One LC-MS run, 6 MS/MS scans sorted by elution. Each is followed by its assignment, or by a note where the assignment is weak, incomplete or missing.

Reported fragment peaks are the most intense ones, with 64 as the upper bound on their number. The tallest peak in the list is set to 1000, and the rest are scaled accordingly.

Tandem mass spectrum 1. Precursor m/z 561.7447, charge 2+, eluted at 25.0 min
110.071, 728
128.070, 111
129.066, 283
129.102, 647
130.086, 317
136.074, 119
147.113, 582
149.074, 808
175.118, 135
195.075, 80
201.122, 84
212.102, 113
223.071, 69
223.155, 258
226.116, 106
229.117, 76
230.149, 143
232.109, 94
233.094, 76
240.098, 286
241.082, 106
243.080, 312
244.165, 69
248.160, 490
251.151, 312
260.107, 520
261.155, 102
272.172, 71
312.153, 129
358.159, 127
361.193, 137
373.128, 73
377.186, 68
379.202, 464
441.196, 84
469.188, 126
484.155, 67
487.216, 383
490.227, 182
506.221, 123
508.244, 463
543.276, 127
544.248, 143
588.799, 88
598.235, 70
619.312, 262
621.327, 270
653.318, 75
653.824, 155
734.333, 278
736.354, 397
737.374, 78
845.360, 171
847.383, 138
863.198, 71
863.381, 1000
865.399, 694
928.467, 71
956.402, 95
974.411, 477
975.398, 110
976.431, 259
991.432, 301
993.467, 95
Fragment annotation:
* 147.113 = y1 +K
* 230.149 = y2 +T(-h2o)
* 377.186 = y3 +M(ox)
* 506.221 = y4 +E
* 619.312 = y5 +I
* 734.333 = y6 +D
* 863.381 = y7 +E
* 991.432 = y8 +Q
* 260.107 = b2 +MQ
* 129.102 = y1-H2O
* 130.086 = y1-NH3
* 845.360 = y7-H2O
* 974.411 = y8-NH3
* 487.216 = y8-H2O++
* 243.080 = b2-NH3
* 232.109 = a2
* 358.159 = int. EDI
Proposed peptide: MQEDIEM(ox)T(-h2o)K (likely); else MQEDIE(-h2o)M(ox)TK (long shot)
Same sequence; the site is what is uncertain.

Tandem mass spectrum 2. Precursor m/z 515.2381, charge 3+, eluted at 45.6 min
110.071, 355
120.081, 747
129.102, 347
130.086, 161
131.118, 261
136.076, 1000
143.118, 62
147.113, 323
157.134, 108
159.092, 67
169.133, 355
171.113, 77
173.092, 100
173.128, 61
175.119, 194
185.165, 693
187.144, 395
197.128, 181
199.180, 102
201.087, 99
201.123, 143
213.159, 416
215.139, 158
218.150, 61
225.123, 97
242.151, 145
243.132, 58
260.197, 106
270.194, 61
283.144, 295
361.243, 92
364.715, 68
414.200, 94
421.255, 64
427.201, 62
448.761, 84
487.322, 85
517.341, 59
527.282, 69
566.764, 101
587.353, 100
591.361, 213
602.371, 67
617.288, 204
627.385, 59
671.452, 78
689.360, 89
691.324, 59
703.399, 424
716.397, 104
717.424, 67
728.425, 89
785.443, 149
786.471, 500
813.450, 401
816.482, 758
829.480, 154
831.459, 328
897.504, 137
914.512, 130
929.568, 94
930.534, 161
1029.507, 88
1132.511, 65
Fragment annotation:
* 175.119 = y1 +R
* 421.255 = y3 +FV
* 591.361 = y5 +GI
* 728.425 = y6 +H
* 364.715 = y6++
* 785.443 = y7 +G
* 1029.507 = y9 +DE
* 1132.511 = y10 +C
* 566.764 = y10++
* 617.288 = y11++ +T
* 283.144 = a2
* 110.071 = immonium H
* 120.081 = immonium F
* 136.076 = immonium Y
Proposed peptide: YFTCDEGHGIFVR (very likely)
Monoisotopic mass: 1542.6925 Da
Mass error: -0.1 ppm
Explained intensity: 29%
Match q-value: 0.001

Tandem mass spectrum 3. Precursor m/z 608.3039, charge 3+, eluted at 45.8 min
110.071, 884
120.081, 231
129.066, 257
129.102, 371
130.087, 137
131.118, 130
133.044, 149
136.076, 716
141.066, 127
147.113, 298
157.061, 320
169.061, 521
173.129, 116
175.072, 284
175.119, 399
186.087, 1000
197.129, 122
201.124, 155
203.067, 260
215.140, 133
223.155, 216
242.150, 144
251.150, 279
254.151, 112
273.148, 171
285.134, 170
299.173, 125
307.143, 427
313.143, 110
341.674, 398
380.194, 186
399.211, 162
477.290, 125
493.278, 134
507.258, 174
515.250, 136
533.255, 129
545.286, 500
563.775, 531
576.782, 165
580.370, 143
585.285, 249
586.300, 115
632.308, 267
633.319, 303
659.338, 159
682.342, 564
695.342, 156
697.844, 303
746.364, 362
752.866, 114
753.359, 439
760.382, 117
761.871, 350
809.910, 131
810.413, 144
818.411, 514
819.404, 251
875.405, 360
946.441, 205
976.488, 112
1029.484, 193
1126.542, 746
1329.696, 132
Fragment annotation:
* 147.113 = y1 +K
* 307.143 = y2 +C(cam)
* 507.258 = y4 +TV
* 533.255 = y8++
* 576.782 = y9++ +S
* 633.319 = y10++ +L
* 697.844 = y11++ +E
* 761.871 = y12++ +Q
* 818.411 = y13++ +L
* 186.087 = b2 +GQ
* 299.173 = b3 +L
* 129.102 = y1-H2O
* 130.087 = y1-NH3
* 752.866 = y12-H2O++
* 753.359 = y12-NH3++
* 809.910 = y13-NH3++
* 169.061 = b2-NH3
* 133.044 = immonium C(cam)
* 810.413 = y13-NH3++ iso1
Proposed peptide: GQLQELSTRWDTVC(cam)K via the M+2 peak (near certain)
Monoisotopic mass: 1819.8887 Da
Explained intensity: 33%
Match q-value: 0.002

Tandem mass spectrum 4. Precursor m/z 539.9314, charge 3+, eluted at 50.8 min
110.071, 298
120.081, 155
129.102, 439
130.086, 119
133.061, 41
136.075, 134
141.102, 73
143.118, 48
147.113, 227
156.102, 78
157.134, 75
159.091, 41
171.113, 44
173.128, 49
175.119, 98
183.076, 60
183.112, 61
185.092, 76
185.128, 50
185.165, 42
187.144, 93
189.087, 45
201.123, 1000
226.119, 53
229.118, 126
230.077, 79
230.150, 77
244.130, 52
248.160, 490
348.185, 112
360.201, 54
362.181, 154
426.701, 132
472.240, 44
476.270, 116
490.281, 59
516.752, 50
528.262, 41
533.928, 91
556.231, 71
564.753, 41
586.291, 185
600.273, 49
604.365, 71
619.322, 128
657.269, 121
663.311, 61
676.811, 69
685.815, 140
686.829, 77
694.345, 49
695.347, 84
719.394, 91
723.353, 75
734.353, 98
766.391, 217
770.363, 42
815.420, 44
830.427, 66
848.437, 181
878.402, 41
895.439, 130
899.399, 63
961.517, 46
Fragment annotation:
* 175.119 = y1 +R
* 490.281 = y4 +ALM
* 619.322 = y5 +E
* 766.391 = y6 +F
* 895.439 = y7 +E
* 516.752 = y8++ +H
* 586.291 = b5
* 723.353 = b6 +H
* 362.181 = b6++
* 426.701 = b7++ +E
* 564.753 = b9++ +FE
* 600.273 = b10++ +A
* 878.402 = y7-NH3
* 533.928 = precursor-H2O+++
* 110.071 = immonium H
* 120.081 = immonium F
Proposed peptide: (carb)-SRLGEHEFEALMR (toss-up)

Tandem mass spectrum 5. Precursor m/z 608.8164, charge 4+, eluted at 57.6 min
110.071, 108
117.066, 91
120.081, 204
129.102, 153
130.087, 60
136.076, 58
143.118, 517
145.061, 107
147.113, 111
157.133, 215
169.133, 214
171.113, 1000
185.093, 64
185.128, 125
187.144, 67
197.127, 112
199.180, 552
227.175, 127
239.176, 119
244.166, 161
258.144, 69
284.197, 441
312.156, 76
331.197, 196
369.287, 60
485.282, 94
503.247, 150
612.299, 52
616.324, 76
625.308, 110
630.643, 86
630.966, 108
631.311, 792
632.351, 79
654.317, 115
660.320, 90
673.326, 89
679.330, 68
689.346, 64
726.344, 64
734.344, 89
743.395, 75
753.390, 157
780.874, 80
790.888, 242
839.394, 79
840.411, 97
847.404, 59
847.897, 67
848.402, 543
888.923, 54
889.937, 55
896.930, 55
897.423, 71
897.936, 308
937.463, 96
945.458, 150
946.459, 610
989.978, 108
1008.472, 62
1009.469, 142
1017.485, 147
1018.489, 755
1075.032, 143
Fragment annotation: nothing assigned
Proposed peptide: no reliable match

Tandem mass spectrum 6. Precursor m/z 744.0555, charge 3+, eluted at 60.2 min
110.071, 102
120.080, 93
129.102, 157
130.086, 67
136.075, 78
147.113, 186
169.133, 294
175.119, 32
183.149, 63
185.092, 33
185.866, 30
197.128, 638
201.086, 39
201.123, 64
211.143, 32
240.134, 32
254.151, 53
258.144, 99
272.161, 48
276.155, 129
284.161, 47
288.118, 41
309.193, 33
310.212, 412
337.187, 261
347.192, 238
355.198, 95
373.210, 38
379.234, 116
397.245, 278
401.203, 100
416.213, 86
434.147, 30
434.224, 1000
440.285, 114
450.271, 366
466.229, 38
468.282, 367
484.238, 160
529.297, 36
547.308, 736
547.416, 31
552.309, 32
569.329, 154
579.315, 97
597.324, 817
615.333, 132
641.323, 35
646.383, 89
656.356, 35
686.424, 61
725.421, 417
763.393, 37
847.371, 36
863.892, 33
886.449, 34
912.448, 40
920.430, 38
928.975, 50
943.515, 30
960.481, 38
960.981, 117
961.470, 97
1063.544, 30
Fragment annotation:
* 147.113 = y1 +K
* 276.155 = y2 +E
* 1063.544 = y9
* 912.448 = y16++
* 960.981 = y17++ +P
* 197.128 = b2 +VP
* 310.212 = b3 +L
* 129.102 = y1-H2O
* 130.086 = y1-NH3
* 258.144 = y2-H2O
* 928.975 = y17-CH4SO++
* 169.133 = a2
* 254.151 = int. GTI-H2O
* 272.161 = int. GTI
Proposed peptide: VPLPSLSPTM(ox)QAGTIARW(diox)EK (long shot)

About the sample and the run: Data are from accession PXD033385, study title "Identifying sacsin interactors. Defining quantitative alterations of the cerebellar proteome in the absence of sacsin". Organisms in this study: Homo sapiens and Mus musculus. Recorded for this sample: strain: C57BL/6; material: cerebellum; genotype: Sacs knockout; extract: whole tissue lysate (8 M urea); method: Orbitrap Exploris 480. Protease for the digest: trypsin. Fragmentation mode: HCD.